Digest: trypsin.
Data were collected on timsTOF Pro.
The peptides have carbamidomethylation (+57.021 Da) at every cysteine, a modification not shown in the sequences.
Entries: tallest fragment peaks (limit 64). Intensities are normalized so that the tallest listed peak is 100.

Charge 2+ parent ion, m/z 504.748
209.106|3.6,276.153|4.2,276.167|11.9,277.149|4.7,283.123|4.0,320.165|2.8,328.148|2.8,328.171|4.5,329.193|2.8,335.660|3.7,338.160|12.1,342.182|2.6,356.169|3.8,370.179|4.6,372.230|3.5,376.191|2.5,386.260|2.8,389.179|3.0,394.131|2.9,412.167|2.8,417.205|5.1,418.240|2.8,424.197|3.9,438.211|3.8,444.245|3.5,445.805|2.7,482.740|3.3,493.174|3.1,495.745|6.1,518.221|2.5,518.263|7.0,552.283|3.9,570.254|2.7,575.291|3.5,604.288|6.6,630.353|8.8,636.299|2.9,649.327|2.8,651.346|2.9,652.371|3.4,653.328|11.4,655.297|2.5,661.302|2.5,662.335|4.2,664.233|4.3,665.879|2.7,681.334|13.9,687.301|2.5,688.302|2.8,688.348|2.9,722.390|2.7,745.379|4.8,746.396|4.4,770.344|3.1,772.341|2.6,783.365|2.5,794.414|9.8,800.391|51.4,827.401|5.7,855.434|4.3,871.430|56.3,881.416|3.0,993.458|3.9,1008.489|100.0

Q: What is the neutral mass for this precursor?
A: In daltons, 1007.481, from (m/z − 1.00728) × 2.

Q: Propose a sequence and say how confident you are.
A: HAFTFETR
Probability correct: 99%
Runners-up: none found

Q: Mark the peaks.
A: 209.106 [b(2)] | 276.167 [y(2)] | 328.171 [a(3)] | 338.160 [b(3)-H2O] | 356.169 [b(3)] | 495.745 [parent-H2O²⁺] | 552.283 [y(4)] | 604.288 [b(5)] | 636.299 [y(5)-NH3] | 653.328 [y(5)] | 783.365 [y(6)-NH3] | 800.391 [y(6)] | 871.430 [y(7)] | 1008.489 [parent]

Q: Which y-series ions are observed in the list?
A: y2, y4, y5, y6 and y7.

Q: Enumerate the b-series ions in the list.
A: b2, b3 and b5.